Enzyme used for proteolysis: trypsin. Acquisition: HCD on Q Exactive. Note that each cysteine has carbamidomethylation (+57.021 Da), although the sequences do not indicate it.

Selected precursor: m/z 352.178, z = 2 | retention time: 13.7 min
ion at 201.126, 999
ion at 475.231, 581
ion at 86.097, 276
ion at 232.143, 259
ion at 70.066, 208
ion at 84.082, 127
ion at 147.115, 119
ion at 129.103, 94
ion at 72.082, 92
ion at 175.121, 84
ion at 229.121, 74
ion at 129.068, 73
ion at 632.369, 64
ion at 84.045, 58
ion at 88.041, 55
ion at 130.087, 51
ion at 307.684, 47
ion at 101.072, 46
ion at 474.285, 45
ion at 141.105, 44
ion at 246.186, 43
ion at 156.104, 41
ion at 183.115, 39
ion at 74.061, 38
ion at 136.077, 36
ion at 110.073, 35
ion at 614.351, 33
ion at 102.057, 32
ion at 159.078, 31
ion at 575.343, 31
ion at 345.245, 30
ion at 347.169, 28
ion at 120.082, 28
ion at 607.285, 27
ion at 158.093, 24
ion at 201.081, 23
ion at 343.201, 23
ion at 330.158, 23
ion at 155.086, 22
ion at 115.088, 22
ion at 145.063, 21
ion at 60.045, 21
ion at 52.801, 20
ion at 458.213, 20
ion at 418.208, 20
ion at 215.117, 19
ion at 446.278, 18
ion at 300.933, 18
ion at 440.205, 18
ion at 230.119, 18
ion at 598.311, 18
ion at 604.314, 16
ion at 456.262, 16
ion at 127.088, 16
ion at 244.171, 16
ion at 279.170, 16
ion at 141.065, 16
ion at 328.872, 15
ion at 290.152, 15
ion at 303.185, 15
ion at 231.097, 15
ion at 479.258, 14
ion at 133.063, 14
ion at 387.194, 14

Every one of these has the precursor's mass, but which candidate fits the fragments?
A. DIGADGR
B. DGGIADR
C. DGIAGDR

Candidate A, DIGADGR. For the b and y ions, the match counts are 6 for A, 1 for B and 3 for C.

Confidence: 0.98
Ions assigned: 86.097 [Imm-L/I], 88.041 [a(1)], 101.072 [internal GA-CO], 129.068 [internal GA], 158.093 [y(1)-NH3], 175.121 [y(1)], 201.126 [a(2)], 215.117 [y(2)-NH3], 229.121 [b(2)], 232.143 [y(2)], 347.169 [y(3)], 418.208 [y(4)], 475.231 [y(5)]